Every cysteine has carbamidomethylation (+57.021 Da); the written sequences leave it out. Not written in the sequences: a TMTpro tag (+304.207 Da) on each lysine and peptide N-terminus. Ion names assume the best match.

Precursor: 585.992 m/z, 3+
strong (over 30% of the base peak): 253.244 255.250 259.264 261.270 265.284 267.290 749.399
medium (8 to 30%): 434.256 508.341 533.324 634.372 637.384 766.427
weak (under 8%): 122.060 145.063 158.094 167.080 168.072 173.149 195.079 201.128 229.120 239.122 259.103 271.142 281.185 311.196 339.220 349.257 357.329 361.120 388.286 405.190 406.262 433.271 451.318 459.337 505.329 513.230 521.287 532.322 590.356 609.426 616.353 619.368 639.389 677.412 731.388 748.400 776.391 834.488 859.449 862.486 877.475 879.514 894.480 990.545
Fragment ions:
- y(1), 451.318
- y(2), 508.341
- y(3), 637.384
- y(4), 766.427
- y(5), 894.480
- b(1), 434.256
- b(2), 533.324
- b(3), 634.372
- b(4), 749.399
- b(5), 862.486
- b(6), 990.545
- y(3)-18, 619.368
- b(4)-18, 731.388
- a(1), 406.262
- a(2), 505.329
- a(5), 834.488
Best candidate: EVTDLQEEGK (99%)
Modified residues: only the fixed ones
Theoretical neutral mass: 1754.9547 Da
Bonds covered: 9 of 9
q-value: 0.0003
From protein: Beta-parvin isoform X2 (Parvb, A0A9J7JBU9)
Protein's organism: Cricetulus griseus
Precursor neutral mass: 1754.954 Da
Order taken from the database: none

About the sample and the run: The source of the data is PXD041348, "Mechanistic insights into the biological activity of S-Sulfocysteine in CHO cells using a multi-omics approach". Sample origin: Cricetulus griseus. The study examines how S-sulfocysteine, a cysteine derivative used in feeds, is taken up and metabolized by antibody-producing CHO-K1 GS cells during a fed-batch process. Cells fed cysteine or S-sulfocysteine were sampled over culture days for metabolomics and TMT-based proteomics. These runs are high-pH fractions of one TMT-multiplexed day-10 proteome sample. Experimental condition: run type: fraction series; strain: CHO-K1 GS; material: cells; extract: tryptic peptides, high pH reversed-phase fraction; fraction: fraction 1. The proteins underwent trypsin digestion. Which instrument? timsTOF Pro.